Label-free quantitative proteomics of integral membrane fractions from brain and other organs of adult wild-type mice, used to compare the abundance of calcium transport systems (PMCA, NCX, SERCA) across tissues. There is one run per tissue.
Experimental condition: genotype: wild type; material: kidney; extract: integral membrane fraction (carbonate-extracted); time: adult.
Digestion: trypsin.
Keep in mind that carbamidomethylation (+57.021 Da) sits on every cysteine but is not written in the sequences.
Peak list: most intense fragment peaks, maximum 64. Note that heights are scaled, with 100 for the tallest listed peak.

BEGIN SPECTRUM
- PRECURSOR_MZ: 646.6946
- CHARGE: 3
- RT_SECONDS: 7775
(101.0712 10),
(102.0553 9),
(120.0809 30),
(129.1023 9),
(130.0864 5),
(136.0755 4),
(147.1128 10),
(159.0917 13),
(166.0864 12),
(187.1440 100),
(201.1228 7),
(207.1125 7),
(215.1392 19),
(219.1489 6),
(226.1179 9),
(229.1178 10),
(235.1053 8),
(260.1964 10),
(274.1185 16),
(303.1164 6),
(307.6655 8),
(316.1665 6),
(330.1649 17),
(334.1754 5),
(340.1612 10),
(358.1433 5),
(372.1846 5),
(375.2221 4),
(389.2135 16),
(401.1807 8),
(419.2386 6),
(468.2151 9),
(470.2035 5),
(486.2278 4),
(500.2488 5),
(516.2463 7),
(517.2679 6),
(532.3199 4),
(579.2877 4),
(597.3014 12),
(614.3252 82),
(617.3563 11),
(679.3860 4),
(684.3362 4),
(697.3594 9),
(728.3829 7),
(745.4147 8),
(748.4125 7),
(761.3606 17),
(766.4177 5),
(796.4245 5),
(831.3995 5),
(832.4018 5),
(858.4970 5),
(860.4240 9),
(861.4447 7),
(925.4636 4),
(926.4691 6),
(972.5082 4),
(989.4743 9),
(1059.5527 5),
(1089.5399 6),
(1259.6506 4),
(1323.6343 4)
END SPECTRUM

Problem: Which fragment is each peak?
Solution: 147.1128 is y1, 260.1964 is y2, 375.2221 is y3, 617.3563 is y5, 745.4147 is y6, 858.4970 is y7, 1059.5527 is y9, 419.2386 is b4, 532.3199 is b5, 679.3860 is b6, 766.4177 is b7, 129.1023 is y1-H2O, 130.0864 is y1-NH3, 728.3829 is y6-NH3, 748.4125 is b7-H2O, 101.0712 is imm(Q), 102.0553 is imm(E), 120.0809 is imm(F)

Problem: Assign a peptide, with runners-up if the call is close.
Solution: {"IPHAIFSLSNLQELDLK": "near certain, 99%"}
Probably co-isolated: TIDWVSFVEVM(ox)PQNQK, 3+, precursor 646.32. Ions: 215.1392 is b2, 330.1649 is b3, 389.2135 is y3, 516.2463 is b4, 517.2679 is y4, 614.3252 is y5, 761.3606 is y6, 860.4240 is y7, 989.4743 is y8